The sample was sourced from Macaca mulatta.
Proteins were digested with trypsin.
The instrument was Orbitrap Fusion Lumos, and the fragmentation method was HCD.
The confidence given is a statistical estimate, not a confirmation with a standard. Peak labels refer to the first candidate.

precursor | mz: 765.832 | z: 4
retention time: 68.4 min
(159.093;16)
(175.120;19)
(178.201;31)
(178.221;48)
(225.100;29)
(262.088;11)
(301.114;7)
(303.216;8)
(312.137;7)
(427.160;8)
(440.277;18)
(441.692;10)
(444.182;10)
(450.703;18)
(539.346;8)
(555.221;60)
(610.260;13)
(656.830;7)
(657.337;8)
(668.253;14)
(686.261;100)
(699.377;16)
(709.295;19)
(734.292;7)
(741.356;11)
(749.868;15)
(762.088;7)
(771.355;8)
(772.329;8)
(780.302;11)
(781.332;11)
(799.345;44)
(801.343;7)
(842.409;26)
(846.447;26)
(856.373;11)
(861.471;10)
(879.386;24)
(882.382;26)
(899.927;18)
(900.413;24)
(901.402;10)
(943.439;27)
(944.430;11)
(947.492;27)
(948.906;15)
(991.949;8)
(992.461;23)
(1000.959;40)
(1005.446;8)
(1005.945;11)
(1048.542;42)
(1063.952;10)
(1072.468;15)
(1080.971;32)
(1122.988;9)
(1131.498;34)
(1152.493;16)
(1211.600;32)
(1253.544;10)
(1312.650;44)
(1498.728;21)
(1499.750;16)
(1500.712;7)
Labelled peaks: [(175.120, "y1"), (303.216, "y2"), (440.277, "y3"), (539.346, "y4"), (699.377, "y5"), (846.447, "y6"), (947.492, "y7"), (1048.542, "y8"), (1211.600, "y9"), (1312.650, "y10"), (656.830, "y10++"), (1498.728, "y11"), (749.868, "y11++"), (842.409, "y13++"), (899.927, "y14++"), (943.439, "y15++"), (1000.959, "y16++"), (1080.971, "y17++"), (1131.498, "y18++"), (1253.544, "y20++"), (225.100, "b2"), (312.137, "b3"), (427.160, "b4"), (555.221, "b5"), (686.261, "b6"), (799.345, "b7"), (450.703, "b8++"), (741.356, "y11-NH3++"), (991.949, "y16-H2O++"), (1072.468, "y17-NH3++"), (1122.988, "y18-NH3++"), (668.253, "b6-H2O"), (781.332, "b7-H2O"), (882.382, "b8-H2O"), (441.692, "b8-H2O++"), (771.355, "a7"), (262.088, "internal-TC(+57.02)"), (301.114, "internal-DGQ"), (159.093, "immonium W"), (657.337, "y10++ iso1")]
Likeliest peptide: SHSDQMLTC(+57.02)N(+0.98)SDGQWTYTTFC(+57.02)VHKR 0.99
PTMs: carbamidomethylation on C9, deamidation on N10 and carbamidomethylation on C21
Share of listed intensity explained: 71%
Observed mass: 3059.299 Da
Stretches of unproven order: S1-H2, G13-Q14